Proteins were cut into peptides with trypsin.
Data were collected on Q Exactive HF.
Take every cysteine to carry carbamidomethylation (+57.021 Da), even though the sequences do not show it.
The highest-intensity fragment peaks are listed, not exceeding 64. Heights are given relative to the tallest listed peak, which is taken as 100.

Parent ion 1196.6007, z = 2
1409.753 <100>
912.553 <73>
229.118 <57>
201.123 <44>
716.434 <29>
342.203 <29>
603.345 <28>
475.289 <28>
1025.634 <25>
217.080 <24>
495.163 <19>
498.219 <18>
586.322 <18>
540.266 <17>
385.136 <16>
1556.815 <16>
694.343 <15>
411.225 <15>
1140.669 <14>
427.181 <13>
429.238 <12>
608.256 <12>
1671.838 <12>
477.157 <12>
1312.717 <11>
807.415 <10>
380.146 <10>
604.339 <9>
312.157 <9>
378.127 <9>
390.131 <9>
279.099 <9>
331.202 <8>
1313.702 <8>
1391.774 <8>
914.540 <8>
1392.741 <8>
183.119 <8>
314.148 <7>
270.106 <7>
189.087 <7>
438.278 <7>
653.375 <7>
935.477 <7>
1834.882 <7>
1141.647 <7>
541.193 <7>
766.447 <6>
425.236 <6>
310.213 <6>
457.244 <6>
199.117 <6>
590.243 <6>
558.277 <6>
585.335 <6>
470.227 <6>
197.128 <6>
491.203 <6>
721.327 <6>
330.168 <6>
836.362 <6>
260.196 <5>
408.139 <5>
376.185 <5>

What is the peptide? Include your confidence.
* DLLSEYDFPGDDLPVIQGSALK | 99%

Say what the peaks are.
y2 = 260.196 | y5 = 475.289 | y6 = 603.345 | y7 = 716.434 | y9 = 912.553 | y10 = 1025.634 | y11 = 1140.669 | y13 = 1312.717 | y14 = 1409.753 | y15 = 1556.815 | y16 = 1671.838 | b2 = 229.118 | b3 = 342.203 | b4 = 429.238 | b5 = 558.277 | b6 = 721.327 | b7 = 836.362 | y6-18 = 585.335 | y6-17 = 586.322 | y14-18 = 1391.774 | y14-17 = 1392.741 | b4-18 = 411.225 | b5-18 = 540.266 | a2 = 201.123 | internal-PV = 197.128 | internal-PGD = 270.106 | internal-YD = 279.099 | internal-LPV = 310.213 | internal-LSE-18 = 312.157 | internal-LSE = 330.168 | internal-SEY = 380.146 | internal-PGDD = 385.136 | internal-EYD-18 = 390.131 | internal-EYD = 408.139 | internal-DLPV = 425.236 | internal-PGDDL = 498.219

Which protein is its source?
Elongation factor Tu (tuf, P64030), residues 159 to 180.

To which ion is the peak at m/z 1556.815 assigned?
The signal at m/z 1556.815 corresponds to y15, namely the last 15 residues (FPGDDLPVIQGSALK), charge 1+.

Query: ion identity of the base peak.
Identity of m/z 1409.753: y14 - the last 14 residues (PGDDLPVIQGSALK), charge 1+.